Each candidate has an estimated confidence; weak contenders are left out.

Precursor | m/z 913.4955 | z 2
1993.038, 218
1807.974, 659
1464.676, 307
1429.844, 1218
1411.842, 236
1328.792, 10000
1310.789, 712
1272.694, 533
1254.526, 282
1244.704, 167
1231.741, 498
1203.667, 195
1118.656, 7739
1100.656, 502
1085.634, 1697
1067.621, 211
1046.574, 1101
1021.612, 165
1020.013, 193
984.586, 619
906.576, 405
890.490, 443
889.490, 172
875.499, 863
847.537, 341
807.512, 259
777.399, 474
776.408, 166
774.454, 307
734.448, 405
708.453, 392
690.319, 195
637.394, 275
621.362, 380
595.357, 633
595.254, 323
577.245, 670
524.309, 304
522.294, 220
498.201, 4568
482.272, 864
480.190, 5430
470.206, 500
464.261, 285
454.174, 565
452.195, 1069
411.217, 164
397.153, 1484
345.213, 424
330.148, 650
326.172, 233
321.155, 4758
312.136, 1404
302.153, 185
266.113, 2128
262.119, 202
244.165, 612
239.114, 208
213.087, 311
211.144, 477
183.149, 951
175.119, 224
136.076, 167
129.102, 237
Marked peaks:
mz,ion
244.17,y2 +PK
345.21,y3 +T
482.27,y4 +H
595.36,y5 +I
807.51,y7 +VI
906.58,y8 +V
1021.61,y9 +D
1118.66,y10 +P
1231.74,y11 +L
1328.79,y12 +P
1429.84,y13 +T
266.11,b3 +[-17.0265]-QGP
397.15,b4 +M
498.20,b5 +T
595.25,b6 +P
129.10,y1-H2O
464.26,y4-H2O
1310.79,y12-H2O
1411.84,y13-H2O
480.19,b5-H2O
577.25,b6-H2O
470.21,a5
183.15,int(PL-CO)
211.14,int(PL)
213.09,int(PD)
239.11,int(HT)
312.14,int(PMT-H2O)
326.17,int(LPD)
330.15,int(PMT)
522.29,int(PLPDV)
524.31,int(PDVVI)
621.36,int(PLPDVV)
637.39,int(PDVVII)
Plausible peptides:
#1 [-17.0265]-QGPMTPLPDVVIIHTPK | 99%
Modifications: cyclisation to pyroglutamate on the N-terminus | Chemical formula: C84H136N20O23S | Monoisotopic mass: 1824.9808 Da | Intensity explained: 72% | Cleavages seen: 12 of 16 | Neutral mass: 1824.976 Da | Residues the ladder does not order: Q1-P3, V11-I12, P16-K17

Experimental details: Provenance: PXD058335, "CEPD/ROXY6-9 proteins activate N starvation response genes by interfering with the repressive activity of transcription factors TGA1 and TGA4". Biological source: Arabidopsis thaliana. Conditions of this sample: strain: Col-0; material: root; treatment: biotin 150 µM, 1 h; extract: streptavidin pull-down of biotinylated proteins. Protease: trypsin. For these measurements the instrument was Q Exactive HF. Fragments with a clear isotope pattern were recalculated as singly charged ions.